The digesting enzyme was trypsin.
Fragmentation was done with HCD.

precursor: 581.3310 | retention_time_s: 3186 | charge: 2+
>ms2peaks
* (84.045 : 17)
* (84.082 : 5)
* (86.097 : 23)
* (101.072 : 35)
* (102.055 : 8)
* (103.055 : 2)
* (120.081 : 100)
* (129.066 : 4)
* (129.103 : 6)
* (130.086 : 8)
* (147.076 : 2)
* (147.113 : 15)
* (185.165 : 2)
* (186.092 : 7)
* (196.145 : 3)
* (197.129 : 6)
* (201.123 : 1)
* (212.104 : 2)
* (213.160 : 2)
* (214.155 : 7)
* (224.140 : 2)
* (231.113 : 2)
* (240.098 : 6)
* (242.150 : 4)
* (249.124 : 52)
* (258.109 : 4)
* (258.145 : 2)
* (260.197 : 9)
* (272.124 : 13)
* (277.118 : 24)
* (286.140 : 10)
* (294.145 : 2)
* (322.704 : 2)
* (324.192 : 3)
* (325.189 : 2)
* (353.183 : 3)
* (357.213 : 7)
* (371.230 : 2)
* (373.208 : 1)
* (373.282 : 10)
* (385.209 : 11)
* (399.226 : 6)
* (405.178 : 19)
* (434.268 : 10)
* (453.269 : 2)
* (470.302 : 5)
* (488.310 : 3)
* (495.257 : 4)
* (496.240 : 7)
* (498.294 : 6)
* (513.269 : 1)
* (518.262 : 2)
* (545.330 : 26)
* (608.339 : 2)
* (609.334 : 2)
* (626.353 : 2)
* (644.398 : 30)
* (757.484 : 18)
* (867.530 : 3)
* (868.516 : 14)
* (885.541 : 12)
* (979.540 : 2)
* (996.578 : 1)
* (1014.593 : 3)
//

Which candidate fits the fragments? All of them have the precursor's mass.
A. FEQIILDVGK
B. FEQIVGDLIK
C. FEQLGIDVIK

B: FEQIVGDLIK. A count of matched b and y ions gives 9 for A, 13 for B and 10 for C.

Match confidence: 99%
Identified fragments: 84.045 (immonium E-H2O) | 84.082 (immonium K-NH3) | 86.097 (immonium L/I) | 101.072 (immonium Q) | 102.055 (immonium E) | 120.081 (immonium F) | 129.103 (y1-H2O) | 130.086 (y1-NH3) | 147.113 (y1) | 185.165 (int. IV-CO) | 213.160 (int. IV) | 214.155 (int. QI-CO) | 240.098 (int. EQ-H2O) | 242.150 (int. QI) | 249.124 (a2) | 258.109 (int. EQ) | 260.197 (y2) | 272.124 (int. VGD) | 277.118 (b2) | 286.140 (int. GDL) | 322.704 (y6++) | 373.282 (y3) | 385.209 (int. IVGD) | 399.226 (int. GDLI) | 405.178 (b3) | 434.268 (y8-H2O++) | 470.302 (y4-H2O) | 488.310 (y4) | 518.262 (b4) | 545.330 (y5) | 644.398 (y6) | 757.484 (y7) | 867.530 (y8-H2O) | 868.516 (y8-NH3) | 885.541 (y8) | 996.578 (y9-H2O) | 1014.593 (y9)